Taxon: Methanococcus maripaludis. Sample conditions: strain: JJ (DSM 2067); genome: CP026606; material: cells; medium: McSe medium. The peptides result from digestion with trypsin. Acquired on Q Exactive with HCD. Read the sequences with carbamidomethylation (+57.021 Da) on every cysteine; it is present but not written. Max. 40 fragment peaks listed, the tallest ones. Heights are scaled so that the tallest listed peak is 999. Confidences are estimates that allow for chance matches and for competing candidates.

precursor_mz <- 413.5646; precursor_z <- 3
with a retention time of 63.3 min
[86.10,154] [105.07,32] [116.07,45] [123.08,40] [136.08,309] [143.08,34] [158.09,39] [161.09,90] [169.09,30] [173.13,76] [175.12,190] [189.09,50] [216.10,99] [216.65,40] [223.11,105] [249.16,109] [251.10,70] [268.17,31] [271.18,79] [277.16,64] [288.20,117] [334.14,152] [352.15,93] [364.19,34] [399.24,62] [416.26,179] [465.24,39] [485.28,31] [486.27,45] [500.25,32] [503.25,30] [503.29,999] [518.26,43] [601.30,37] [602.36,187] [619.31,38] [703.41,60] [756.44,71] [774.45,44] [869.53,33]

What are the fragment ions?
86.10: imm L/I, 136.08: imm Y, 158.09: y1-NH3, 161.09: a2, 175.12: y1, 189.09: b2, 216.10: internal SQ, 223.11: internal SY-CO, 249.16: internal YL-CO, 251.10: internal SY, 271.18: y2-NH3, 277.16: internal YL, 288.20: y2, 334.14: b3-H2O, 352.15: b3, 364.19: internal SYL, 399.24: y3-NH3, 416.26: y3, 465.24: b4, 485.28: y4-H2O, 486.27: y4-NH3, 503.29: y4, 518.26: b5-H2O, 602.36: y5, 619.31: b6-H2O, 703.41: y6, 756.44: y7-H2O, 774.45: y7, 869.53: y8-H2O

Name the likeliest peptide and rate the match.
TSYLATVSQLR
Confidence: 0.99

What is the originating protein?
DNA-directed RNA polymerase (rpoB_2, A0A2L1CD67), residues 418 to 428; number of other genes with the same peptide: 3.